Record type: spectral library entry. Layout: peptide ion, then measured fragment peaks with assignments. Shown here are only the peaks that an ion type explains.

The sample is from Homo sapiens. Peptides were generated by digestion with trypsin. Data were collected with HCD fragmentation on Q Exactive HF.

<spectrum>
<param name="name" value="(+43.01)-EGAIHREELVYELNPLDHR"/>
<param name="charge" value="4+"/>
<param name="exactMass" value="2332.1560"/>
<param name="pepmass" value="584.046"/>
<mz>136.076 145.061 173.056 175.119 230.077 265.119 273.121 293.114 294.167 301.115 312.178 319.174 427.205 483.225 539.766 540.281 589.299 619.330 620.318 637.341 670.831 735.356 751.389 965.437 1078.525 1177.592</mz>
<intensity>41 7 8 24 16 3 3 11 6 12 100 19 17 19 28 23 19 3 3 60 6 10 12 3 9 13</intensity>
<ann>"Y immonium" "a1+" "b1+" "y1+" "b2+" "YE-CO internal" "a3+" "YE internal" "y2-H2O+" "b3+" "y2+" "y5++" "y3+" "b8++" "b9++" "y4+" "b10++" "y5-H2O+" "y5-NH3+" "y5+" "b11++" "b12++" "y6+" "b8+" "b9+" "b10+"</ann>
</spectrum>
Confidence in the match: highly likely, 90%